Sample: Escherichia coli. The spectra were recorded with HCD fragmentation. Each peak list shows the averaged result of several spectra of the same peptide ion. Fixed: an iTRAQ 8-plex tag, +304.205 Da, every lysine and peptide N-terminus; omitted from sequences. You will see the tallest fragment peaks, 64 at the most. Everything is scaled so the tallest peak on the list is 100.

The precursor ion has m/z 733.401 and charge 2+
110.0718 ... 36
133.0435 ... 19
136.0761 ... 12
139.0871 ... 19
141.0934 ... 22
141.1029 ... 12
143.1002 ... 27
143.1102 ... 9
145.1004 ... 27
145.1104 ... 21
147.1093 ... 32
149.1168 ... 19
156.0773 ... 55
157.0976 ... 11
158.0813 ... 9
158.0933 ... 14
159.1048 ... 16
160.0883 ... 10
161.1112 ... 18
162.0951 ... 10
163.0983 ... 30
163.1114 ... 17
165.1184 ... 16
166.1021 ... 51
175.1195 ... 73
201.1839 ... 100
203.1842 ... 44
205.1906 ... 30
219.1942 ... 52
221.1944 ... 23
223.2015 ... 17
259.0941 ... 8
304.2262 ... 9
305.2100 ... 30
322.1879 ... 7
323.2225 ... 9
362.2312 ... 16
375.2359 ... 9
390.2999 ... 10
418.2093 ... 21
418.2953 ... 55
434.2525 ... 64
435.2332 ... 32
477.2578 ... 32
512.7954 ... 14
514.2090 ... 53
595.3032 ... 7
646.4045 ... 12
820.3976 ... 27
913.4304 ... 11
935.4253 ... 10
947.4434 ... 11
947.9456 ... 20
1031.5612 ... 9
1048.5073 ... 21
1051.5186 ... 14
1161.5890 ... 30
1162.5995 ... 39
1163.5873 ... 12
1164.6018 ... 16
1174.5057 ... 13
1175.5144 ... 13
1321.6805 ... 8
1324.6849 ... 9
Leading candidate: LLDNAAEPYR
Estimated confidence: 0.99
Next best: none in contention
Mods: only the fixed ones
Intensity explained: 22%
From protein: Transcriptional regulatory protein RstA (rstA, P52108)
Protein's organism: Escherichia coli
Residues the ladder does not order: N4-E7, P8-Y9
What each peak is:
175.1195,y1
435.2332,y3
820.3976,y7
935.4253,y8
1048.5073,y9
418.2953,b1
646.4045,b3
1031.5612,b7
158.0933,y1-NH3
418.2093,y3-NH3
390.2999,a1
136.0761,imm(Y)
305.2100,whole tag